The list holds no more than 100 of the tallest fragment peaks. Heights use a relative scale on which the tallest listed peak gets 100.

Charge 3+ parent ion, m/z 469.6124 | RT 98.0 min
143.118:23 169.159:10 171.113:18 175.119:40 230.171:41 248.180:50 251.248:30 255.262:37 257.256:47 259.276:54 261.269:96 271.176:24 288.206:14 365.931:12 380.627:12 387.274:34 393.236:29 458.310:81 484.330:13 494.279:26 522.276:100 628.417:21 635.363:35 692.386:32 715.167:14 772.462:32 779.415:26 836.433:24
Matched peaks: 175.119 y1+ | 288.206 y2+ | 387.274 y3+ | 458.310 y4+ | 628.417 y6+ | 772.462 y8+ | 393.236 b1+ | 522.276 b2+ | 635.363 b3+ | 692.386 b4+ | 779.415 b5+ | 836.433 b6+ | 271.176 y2-NH3+ | 494.279 a2+ | 143.118 LG-CO internal | 171.113 LG internal | 230.171 whole tag
Call: (tmt)-YELGSGLAVLR (0.99)
Chemical formula: C61[13C]4H108N15[15N]O18; Precursor error: +1.5 ppm; Intensity explained: 61%; Cleavages seen: 10 of 10; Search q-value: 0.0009; Protein match: Basement membrane-specific heparan sulfate proteoglycan core protein (Hspg2, Q05793); Species: Mus musculus; Precursor neutral mass: 1405.815 Da; Order taken from the database: none

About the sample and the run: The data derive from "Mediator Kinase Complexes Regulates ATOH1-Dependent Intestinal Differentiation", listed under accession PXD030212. Sample from Mus musculus. Recorded for this sample: material: small intestinal organoids. Digestion: trypsin. Spectrometer: Orbitrap Exploris 480.